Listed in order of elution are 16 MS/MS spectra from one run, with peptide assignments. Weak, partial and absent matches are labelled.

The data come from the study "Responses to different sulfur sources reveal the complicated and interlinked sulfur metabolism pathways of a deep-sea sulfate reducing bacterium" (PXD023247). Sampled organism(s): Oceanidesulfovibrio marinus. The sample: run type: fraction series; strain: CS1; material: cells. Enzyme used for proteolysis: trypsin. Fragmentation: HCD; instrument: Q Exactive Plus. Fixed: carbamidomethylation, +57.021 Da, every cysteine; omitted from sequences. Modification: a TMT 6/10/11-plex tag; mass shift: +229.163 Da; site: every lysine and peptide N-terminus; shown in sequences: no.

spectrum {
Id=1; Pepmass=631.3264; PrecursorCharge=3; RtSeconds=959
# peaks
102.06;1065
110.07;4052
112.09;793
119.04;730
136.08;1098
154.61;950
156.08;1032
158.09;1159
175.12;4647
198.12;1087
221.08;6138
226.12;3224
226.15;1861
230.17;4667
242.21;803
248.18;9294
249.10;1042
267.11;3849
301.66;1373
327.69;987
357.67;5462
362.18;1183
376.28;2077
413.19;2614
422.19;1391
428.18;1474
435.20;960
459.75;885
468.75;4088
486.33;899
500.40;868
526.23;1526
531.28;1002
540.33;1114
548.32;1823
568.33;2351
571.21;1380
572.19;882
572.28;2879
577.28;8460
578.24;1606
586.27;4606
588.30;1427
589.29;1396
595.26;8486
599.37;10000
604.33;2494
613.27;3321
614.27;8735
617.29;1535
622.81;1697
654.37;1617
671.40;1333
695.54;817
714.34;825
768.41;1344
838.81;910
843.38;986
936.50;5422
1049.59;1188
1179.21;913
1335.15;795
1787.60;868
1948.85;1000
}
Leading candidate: EW(diox)HELPANHTLQR (good, 90%)
Ions assigned:
y1 +R	175.12
y5	654.37
y5^2	327.69
y6 +N	768.41
y8 +PA	936.50
y8^2	468.75
y9 +L	1049.59
b2 +EW(diox)	577.28
b3 +H	714.34
b3^2	357.67
b4 +E	843.38
b4^2	422.19
y1-17	158.09
y8-18^2	459.75
b4-18^2	413.19
imm. E	102.06
imm. H	110.07
imm. R-17	112.09
whole tag	230.17

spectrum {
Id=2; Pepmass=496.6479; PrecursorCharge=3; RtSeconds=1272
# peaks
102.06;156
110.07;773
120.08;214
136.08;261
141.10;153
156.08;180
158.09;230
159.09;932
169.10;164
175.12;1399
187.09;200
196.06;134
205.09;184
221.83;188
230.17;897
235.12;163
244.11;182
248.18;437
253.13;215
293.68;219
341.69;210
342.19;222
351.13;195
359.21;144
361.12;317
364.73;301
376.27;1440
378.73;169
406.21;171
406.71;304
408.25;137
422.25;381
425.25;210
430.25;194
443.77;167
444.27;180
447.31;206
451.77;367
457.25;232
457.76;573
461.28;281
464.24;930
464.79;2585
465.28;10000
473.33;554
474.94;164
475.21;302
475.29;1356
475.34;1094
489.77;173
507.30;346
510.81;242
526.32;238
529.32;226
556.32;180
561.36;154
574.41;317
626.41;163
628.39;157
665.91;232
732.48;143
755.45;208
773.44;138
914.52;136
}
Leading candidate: RAEAVSAVVK (fair, 70%)
Ions assigned:
y1 +K	376.27
y2 +V	475.34
y3 +V	574.41
y5 +SA	732.48
b3^2 +RAE	293.68
b5^2 +AV	378.73
b6^2 +S	422.25
b7 +A	914.52
b7^2	457.76
b8^2 +V	507.30
imm. E	102.06
whole tag	230.17

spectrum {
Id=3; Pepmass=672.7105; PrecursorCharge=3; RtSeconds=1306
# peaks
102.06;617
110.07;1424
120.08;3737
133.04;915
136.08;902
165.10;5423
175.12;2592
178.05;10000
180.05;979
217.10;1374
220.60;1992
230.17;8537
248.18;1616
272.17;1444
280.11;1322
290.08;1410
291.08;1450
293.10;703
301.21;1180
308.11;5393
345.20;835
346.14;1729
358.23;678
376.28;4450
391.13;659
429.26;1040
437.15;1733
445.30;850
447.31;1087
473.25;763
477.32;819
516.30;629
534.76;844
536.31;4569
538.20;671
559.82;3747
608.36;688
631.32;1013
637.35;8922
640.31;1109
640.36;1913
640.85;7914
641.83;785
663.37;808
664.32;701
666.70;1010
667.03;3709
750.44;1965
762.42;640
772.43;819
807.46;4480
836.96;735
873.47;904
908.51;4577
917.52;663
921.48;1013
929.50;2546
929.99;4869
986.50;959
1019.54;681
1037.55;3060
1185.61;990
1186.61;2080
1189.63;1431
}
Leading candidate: N(deam)QGTIAGNICQKPR (speculative, 25%)
Ions assigned:
y1 +R	175.12
y2 +P	272.17
y5 +CQK	917.52
y12^2	772.43
b1 +N(deam)	345.20
b2 +Q	473.25
b4 +GT	631.32
b8	986.50
precursor-18^3	666.70
precursor-17^3	667.03
imm. C(cam)	133.04
whole tag	230.17

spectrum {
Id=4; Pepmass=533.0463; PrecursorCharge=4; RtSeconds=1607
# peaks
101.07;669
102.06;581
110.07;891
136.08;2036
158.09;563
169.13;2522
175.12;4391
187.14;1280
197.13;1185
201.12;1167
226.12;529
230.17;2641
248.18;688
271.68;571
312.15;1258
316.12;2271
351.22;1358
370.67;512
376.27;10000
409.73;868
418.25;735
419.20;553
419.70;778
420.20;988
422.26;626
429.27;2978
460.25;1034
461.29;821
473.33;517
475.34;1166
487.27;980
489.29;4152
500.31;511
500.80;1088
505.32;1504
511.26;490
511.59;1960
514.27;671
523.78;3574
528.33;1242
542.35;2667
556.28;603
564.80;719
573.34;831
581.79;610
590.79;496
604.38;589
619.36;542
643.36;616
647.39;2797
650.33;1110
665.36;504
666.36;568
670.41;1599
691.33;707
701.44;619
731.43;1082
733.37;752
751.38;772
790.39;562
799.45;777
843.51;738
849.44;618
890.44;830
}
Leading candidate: AGALQENNTSAPVN(deam)GVK (good, 95%)
Ions assigned:
y1 +K	376.27
y2 +V	475.34
y4 +N(deam)G	647.39
y6 +PV	843.51
y6^2	422.26
b3 +AGA	429.27
b4 +L	542.35
b5 +Q	670.41
b6 +E	799.45
internal-PVN(deam)	312.15
imm. Q	101.07
imm. E	102.06
whole tag	230.17

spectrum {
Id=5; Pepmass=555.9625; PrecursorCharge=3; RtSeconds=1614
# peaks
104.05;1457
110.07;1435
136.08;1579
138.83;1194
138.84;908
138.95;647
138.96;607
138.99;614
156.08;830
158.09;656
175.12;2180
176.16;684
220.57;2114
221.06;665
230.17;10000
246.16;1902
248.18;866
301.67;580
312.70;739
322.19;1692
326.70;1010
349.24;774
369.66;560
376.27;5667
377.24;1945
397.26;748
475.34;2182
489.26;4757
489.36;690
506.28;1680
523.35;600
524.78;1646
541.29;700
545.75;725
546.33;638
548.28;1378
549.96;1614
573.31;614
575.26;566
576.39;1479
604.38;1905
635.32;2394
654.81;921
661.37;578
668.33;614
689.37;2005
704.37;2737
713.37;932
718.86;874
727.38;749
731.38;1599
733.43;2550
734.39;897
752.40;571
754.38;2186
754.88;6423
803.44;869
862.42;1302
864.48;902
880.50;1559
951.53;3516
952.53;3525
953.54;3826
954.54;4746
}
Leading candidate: EVDASMVGVNASTR isolated at M+1 (fair, 65%)
Ions assigned:
y1 +R	175.12
y5	548.28
y7 +GV	704.37
y8 +V	803.44
b3 +EVD	573.31
b5 +AS	731.38
b6 +M	862.42
y1-17	158.09
b5-18	713.37
imm. M	104.05
whole tag	230.17

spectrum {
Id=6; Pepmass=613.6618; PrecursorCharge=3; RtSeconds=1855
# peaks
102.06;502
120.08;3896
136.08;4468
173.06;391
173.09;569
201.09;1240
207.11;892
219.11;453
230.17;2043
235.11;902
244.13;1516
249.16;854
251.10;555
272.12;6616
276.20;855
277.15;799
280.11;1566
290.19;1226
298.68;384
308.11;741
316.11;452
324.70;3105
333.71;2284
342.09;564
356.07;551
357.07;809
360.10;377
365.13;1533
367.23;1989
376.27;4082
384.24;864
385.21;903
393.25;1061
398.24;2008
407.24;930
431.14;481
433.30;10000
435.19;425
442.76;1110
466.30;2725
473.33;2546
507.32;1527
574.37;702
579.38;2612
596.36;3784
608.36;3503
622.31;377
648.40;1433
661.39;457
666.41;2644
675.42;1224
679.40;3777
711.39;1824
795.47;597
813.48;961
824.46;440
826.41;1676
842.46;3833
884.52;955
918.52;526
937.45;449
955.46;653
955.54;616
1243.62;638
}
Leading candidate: HVISFAEDDYGK (firm, 99%)
Ions assigned:
y1 +K	376.27
y2 +G	433.30
y3 +Y	596.36
y3^2	298.68
y4 +D	711.39
y5 +D	826.41
y6 +E	955.46
b1 +H	367.23
b2 +V	466.30
b3 +I	579.38
b3^2	290.19
b4 +S	666.41
b4^2	333.71
b5 +F	813.48
b5^2	407.24
b6 +A	884.52
b6^2	442.76
b9 +EDD	1243.62
b9^2	622.31
y6-18	937.45
b4-18	648.40
b4-18^2	324.70
b5-18	795.47
b5-18^2	398.24
internal-AE-28	173.09
internal-AE	201.09
internal-SF-28	207.11
internal-FA	219.11
internal-SF	235.11
internal-AED	316.11
internal-EDD-18	342.09
internal-EDD	360.10
internal-AEDD	431.14
internal-SFAE	435.19
imm. E	102.06
imm. F	120.08
imm. Y	136.08
whole tag	230.17

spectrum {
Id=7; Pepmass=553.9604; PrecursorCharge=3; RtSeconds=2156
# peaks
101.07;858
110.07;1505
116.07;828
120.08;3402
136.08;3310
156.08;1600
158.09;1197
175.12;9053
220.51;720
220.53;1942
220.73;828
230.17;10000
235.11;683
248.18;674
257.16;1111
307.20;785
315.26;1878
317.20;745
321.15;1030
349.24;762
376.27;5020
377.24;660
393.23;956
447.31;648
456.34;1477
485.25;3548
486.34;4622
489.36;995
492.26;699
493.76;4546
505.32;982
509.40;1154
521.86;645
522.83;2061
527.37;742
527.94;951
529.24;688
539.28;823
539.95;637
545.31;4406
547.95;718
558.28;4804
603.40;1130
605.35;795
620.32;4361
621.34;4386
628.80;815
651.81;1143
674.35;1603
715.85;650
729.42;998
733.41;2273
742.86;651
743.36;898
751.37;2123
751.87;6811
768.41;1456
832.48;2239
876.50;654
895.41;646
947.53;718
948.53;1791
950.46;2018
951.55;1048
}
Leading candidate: SIDEMTENLK, carrying a sodium ion in place of a proton (+21.982 Da) at an undetermined site (good, 90%)
Ions assigned:
y1 +K	376.27
y2 +L	489.36
y3 +N	603.40
y6^2 +MTE(na)	493.76
y7^2 +E	558.28
b1 +S	317.20
b3 +ID	545.31
b4 +E	674.35
y6-17^2	485.25
precursor-18^3	547.95
whole tag	230.17

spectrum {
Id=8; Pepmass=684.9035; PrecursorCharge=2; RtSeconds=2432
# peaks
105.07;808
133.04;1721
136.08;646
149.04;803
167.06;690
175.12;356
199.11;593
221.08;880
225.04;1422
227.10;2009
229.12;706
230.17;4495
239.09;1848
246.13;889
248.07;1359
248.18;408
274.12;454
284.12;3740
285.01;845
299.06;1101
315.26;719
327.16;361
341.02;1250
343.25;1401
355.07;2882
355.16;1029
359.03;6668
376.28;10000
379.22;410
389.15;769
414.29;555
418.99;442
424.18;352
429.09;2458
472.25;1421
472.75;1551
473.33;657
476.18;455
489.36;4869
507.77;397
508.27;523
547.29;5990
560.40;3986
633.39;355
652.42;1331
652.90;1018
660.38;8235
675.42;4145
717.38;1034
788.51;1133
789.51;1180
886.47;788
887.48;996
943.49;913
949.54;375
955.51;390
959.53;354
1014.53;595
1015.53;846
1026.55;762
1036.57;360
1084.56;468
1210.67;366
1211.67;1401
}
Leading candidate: LAGMDYIK (firm, 98%)
Ions assigned:
y1 +K	376.28
y2 +I	489.36
y3 +Y	652.42
y6 +GMD	955.51
y7 +A	1026.55
b1 +L	343.25
b2 +A	414.29
b5 +GMD	717.38
a1	315.26
imm. Y	136.08
whole tag	230.17

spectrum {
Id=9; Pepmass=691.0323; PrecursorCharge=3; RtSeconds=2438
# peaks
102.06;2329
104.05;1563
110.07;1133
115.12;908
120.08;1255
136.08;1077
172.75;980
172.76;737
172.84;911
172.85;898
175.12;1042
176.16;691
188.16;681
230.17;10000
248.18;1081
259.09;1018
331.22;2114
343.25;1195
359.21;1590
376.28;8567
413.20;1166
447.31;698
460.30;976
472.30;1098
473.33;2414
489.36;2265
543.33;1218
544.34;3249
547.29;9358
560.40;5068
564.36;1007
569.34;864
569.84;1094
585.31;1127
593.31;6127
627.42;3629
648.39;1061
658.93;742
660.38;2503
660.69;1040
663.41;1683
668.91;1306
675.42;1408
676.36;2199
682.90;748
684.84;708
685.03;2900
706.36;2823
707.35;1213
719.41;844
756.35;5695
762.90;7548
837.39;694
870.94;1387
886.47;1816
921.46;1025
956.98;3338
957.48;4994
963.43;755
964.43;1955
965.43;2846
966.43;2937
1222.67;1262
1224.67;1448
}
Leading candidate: TTDIPEGASCLDALK with a sodium ion in place of a proton (+21.982 Da); the site is not settled (good, 90%)
Ions assigned:
y1 +K	376.28
y2 +L	489.36
y3 +A	560.40
y9^2	593.31
y11^2 +PE	706.36
y12^2 +I	762.90
y14^2 +TD	870.94
b1 +T	331.22
b3 +TD	547.29
b4 +I	660.38
b6 +PE	886.47
precursor-18^3	685.03
imm. E	102.06
whole tag	230.17

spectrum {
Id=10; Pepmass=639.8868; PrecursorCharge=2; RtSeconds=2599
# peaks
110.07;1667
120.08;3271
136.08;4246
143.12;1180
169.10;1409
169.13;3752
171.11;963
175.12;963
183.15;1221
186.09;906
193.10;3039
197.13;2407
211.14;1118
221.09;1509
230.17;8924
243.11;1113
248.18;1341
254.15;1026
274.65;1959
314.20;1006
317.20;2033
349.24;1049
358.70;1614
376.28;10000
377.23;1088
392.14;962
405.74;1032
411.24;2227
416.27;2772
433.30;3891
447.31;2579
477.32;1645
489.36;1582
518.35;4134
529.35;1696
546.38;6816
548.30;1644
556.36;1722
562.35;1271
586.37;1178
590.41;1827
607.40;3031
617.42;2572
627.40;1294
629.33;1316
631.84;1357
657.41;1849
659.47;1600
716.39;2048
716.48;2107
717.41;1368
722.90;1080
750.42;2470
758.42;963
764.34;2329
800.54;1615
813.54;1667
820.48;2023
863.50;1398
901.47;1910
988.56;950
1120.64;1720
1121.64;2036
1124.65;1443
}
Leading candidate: SVIGMWK (firm, 99%)
Ions assigned:
y1 +K	376.28
y2 +W	562.35
y4 +GM	750.42
y5 +I	863.50
b1 +S	317.20
b2 +V	416.27
b3 +I	529.35
b4 +G	586.37
whole tag	230.17

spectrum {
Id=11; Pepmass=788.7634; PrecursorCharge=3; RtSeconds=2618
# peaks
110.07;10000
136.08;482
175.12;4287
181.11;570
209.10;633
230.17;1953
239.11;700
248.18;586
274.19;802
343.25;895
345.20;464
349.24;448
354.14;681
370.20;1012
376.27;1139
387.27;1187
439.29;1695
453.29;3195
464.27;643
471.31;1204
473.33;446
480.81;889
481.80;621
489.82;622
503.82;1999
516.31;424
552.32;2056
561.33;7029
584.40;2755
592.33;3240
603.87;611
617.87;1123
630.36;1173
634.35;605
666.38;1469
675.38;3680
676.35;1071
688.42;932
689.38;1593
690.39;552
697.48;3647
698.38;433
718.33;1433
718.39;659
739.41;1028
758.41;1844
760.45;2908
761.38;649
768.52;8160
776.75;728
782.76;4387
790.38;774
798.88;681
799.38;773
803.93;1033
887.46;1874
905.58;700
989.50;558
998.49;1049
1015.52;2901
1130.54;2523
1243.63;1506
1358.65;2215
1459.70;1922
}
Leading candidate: LQLLAHTDLDQEQNELVR (firm, 99%)
Ions assigned:
y1 +R	175.12
y2 +V	274.19
y3 +L	387.27
y4 +E	516.31
y5 +N	630.36
y6 +Q	758.41
y7 +E	887.46
y8 +Q	1015.52
y9 +D	1130.54
y10 +L	1243.63
y11 +D	1358.65
y12 +T	1459.70
y13^2 +H	798.88
b1 +L	343.25
b2 +Q	471.31
b3 +L	584.40
b4 +L	697.48
b5 +A	768.52
b6 +H	905.58
b6^2	453.29
b7^2 +T	503.82
b8^2 +D	561.33
b9^2 +L	617.87
b10^2 +D	675.38
b11^2 +Q	739.41
b12^2 +E	803.93
b15^2 +QNE	989.50
y8-17	998.49
y13-17^2	790.38
b8-18^2	552.32
b10-18^2	666.38
precursor-18^3	782.76
internal-AH-28	181.11
internal-AH	209.10
internal-HT	239.11
internal-HTD	354.14
imm. H	110.07
whole tag	230.17
y13^2+i	799.38

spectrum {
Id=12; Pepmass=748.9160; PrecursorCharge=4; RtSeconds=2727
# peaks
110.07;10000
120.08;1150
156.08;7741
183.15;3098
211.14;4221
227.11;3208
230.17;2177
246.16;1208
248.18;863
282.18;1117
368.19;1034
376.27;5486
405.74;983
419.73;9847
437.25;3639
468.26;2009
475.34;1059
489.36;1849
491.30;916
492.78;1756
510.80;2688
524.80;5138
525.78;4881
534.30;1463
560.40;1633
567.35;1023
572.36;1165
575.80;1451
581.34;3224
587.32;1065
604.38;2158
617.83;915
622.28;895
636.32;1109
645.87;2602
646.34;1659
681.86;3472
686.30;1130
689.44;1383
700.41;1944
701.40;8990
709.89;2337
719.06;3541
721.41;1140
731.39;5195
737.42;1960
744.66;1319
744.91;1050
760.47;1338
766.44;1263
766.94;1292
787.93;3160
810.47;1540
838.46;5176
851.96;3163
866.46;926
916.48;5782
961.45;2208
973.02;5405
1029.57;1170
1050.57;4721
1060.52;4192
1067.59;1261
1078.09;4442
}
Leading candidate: SLAAEHPLIEQLVAGTEREDEVK (firm, 99%)
Ions assigned:
y1 +K	376.27
y2 +V	475.34
y3 +E	604.38
y8^2	617.83
y9^2 +G	646.34
y10^2 +A	681.86
y11^2 +V	731.39
y12^2 +L	787.93
y13^2 +Q	851.96
y14^2 +E	916.48
y15^2 +I	973.02
y16^2 +L	1029.57
y17^2 +P	1078.09
y17^3	719.06
b4	572.36
b5 +E	701.40
b6 +H	838.46
b6^2	419.73
b7^2 +P	468.26
b8^2 +L	524.80
b9^2 +I	581.34
b10^2 +E	645.87
b11^2 +Q	709.89
b12^2 +L	766.44
a6	810.47
precursor-17^4	744.66
internal-PL-28	183.15
internal-PL	211.14
imm. H	110.07
whole tag	230.17
precursor-17^4+i	744.91
b12^2+i	766.94

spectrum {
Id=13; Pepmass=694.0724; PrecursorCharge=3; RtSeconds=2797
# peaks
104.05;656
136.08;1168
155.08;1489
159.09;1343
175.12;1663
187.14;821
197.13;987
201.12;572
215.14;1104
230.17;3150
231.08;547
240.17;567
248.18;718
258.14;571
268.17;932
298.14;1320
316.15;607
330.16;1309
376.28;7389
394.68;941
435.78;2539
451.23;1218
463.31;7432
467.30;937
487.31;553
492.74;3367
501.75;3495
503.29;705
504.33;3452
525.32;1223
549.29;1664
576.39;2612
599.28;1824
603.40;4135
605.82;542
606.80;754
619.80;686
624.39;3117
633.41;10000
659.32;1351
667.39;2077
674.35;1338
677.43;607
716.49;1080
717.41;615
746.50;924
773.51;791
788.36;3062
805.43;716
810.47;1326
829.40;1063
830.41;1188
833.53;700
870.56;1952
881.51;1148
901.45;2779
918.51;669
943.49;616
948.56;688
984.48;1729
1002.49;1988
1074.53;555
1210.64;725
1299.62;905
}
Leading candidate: E(-h2o)AIVWATNNPGIVQK (good, 85%)
Ions assigned:
y1 +K	376.28
y2 +Q	504.33
y3 +V	603.40
y4 +I	716.49
y5 +G	773.51
y6 +P	870.56
y6^2	435.78
b3 +E(-h2o)AI	525.32
b4 +V	624.39
b5 +W	810.47
b6 +A	881.51
b9 +TNN	1210.64
y2-17	487.31
internal-PGI	268.17
imm. W	159.09
whole tag	230.17

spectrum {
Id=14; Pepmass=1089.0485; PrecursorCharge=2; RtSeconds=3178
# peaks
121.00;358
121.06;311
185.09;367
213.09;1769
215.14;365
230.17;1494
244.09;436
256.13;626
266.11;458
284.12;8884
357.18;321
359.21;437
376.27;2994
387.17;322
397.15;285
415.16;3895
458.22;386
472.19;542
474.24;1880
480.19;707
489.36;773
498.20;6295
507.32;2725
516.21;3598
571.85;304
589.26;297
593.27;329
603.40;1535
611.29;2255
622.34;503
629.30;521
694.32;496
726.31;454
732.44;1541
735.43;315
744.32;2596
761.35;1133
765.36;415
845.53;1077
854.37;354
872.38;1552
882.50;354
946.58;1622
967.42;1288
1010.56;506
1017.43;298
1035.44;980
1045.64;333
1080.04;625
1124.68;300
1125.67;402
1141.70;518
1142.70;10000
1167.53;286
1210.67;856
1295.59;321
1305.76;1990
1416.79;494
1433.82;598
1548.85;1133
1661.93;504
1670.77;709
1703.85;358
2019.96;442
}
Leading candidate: EN(deam)GYASDSLGAFLDMK (firm, 99%)
Ions assigned:
y1 +K	376.27
y2 +M	507.32
y3 +D	622.34
y4 +L	735.43
y5 +F	882.50
y7 +GA	1010.56
y9 +SL	1210.67
y14	1703.85
b1 +E	359.21
b2 +N(deam)	474.24
b4 +GY	694.32
b5 +A	765.36
b7 +SD	967.42
b9 +SL	1167.53
b11 +GA	1295.59
b14 +FLD	1670.77
precursor-18^2	1080.04
whole tag	230.17

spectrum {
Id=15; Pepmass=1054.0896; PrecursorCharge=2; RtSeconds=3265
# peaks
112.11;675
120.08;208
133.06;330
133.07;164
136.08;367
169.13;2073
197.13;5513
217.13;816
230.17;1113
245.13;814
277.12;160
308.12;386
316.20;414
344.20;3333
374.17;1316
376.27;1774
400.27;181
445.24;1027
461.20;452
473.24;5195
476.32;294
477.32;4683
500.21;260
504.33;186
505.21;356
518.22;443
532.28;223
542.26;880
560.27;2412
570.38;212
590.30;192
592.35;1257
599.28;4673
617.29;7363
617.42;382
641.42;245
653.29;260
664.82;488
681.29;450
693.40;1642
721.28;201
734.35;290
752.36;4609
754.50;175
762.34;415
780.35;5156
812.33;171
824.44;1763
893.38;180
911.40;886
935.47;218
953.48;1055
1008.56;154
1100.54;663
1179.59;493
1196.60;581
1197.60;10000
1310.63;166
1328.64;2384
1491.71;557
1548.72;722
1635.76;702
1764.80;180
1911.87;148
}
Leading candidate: GIGLALTEDFEDIQK (fair, 65%)
Ions assigned:
y1 +K	376.27
y2 +Q	504.33
y3 +I	617.42
y6 +FED	1008.56
b2 +GI	400.27
b4 +GL	570.38
b5 +A	641.42
b6 +L	754.50
imm. F	120.08
whole tag	230.17

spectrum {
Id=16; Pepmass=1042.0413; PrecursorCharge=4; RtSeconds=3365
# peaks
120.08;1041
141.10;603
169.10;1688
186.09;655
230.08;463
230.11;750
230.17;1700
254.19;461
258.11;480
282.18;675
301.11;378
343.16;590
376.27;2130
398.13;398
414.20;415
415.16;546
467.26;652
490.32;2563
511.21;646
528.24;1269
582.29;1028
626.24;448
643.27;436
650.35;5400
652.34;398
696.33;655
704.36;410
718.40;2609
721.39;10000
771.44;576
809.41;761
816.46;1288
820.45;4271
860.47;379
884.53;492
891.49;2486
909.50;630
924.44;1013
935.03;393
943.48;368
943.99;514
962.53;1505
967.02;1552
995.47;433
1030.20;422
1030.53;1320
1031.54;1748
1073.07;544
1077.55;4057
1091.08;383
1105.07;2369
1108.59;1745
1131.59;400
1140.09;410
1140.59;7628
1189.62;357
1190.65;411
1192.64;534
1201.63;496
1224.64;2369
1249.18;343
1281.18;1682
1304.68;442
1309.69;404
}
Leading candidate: ALW(diox)VEAM(ox)KPVWDEFAPAIGQDNIDAAVACNK (good, 85%)
Ions assigned:
y1 +K	376.27
y2 +N	490.32
y3 +C	650.35
y4 +A	721.39
y5 +V	820.45
y6 +A	891.49
y7 +A	962.53
y8 +D	1077.55
y9 +I	1190.65
y10 +N	1304.68
y16^2	943.48
b5	860.47
b8^2 +AM(ox)K	718.40
b10^2 +PV	816.46
b11^2 +W	909.50
b12^2 +D	967.02
b13^2 +E	1031.54
b14^2 +F	1105.07
b15^2 +A	1140.59
b17^2 +PA	1224.64
b18^2 +I	1281.18
b19^2 +G	1309.69
y4-17	704.36
b15-18^2	1131.59
internal-AP-28	141.10
internal-AP	169.10
internal-GQ	186.09
internal-DN	230.08
internal-DAA	258.11
internal-PAI	282.18
internal-GQD	301.11
internal-DNI	343.16
internal-IGQD	414.20
internal-GQDN	415.16
internal-PAIGQ	467.26
internal-PAIGQD	582.29
imm. F	120.08
whole tag	230.17
y16^2+i	943.99